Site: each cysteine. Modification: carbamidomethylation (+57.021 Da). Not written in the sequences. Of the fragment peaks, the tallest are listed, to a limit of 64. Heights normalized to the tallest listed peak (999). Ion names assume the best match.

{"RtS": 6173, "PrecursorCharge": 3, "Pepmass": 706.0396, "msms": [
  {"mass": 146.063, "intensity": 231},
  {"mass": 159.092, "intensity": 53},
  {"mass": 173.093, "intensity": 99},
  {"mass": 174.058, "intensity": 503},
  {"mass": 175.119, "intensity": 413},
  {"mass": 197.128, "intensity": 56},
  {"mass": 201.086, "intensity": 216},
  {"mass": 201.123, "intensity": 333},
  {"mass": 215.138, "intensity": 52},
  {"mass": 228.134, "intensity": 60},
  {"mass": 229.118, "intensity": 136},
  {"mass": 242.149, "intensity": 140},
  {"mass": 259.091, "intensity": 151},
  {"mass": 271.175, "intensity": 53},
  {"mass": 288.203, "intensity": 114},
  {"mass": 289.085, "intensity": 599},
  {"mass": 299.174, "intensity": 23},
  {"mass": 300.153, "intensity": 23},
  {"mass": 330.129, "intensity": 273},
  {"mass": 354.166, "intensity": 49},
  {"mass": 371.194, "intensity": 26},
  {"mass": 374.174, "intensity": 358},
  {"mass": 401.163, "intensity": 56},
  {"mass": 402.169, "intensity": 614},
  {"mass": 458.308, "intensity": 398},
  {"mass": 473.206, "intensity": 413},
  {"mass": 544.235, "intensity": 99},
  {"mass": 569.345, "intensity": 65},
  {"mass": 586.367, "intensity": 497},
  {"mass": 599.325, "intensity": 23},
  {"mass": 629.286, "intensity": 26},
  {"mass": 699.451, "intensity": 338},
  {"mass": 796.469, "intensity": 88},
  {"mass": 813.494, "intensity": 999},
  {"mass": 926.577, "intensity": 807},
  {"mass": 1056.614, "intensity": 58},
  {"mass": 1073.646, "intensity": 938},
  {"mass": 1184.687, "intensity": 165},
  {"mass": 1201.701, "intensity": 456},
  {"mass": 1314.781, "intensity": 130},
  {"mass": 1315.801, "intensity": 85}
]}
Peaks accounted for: 813.494 y_7; 1073.646 y_9; 926.577 y_8; 402.169 b_3; 289.085 b_2; 174.058 b_1; 586.367 y_5; 1201.701 y_10; 175.119 y_1; 473.206 b_4; 458.308 y_4; 374.174 a_3; 699.451 y_6; 201.123 internal DL-CO; 330.129 internal AEE; 146.063 a_1; 201.086 internal AE; 1184.687 y_10-NH3; 259.091 internal EE; 242.149 internal LQ; 229.118 internal DL; 1314.781 y_11; 288.203 y_2; 173.093 internal AE-CO; 796.469 y_7-NH3; 569.345 y_5-NH3; 228.134 internal LN; 1056.614 y_9-NH3; 401.163 internal AAEE; 271.175 y_2-NH3; 371.194 internal ELQ; 299.174 internal IQG; 300.153 internal DLA
Match: (+42.01)-MDLAAEELQFLNIQGILR
Certainty: very high, 99%
Modifications: acetylation on the N-terminus
Molecular formula: C94H154N24O29S
Theoretical neutral mass: 2115.1034 Da
Precursor error: -3.0 ppm
Backbone bonds with an ion: 14 of 17
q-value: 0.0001
From protein: Gb|AAC79135.1 (T19K24.3, O48574)
Taxon: Arabidopsis thaliana
Precursor neutral mass: 2115.097 Da
Residues whose order the peaks leave open: A5-E7, G15-I16

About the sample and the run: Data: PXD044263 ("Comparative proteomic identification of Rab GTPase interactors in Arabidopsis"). In terms of species, the sample is from Arabidopsis thaliana. Recorded for this sample: strain: Col-0; material: roots; treatment: naphthyl acetic acid; dose: 5 µM; time: 3 days after treatment (17 days growth); medium: 0.3x Murashige and Skoog, 1% sucrose, liquid; extract: anti-GFP co-immunoprecipitation of crosslinked microsomes. Proteins were digested with trypsin. Instrument = Q Exactive.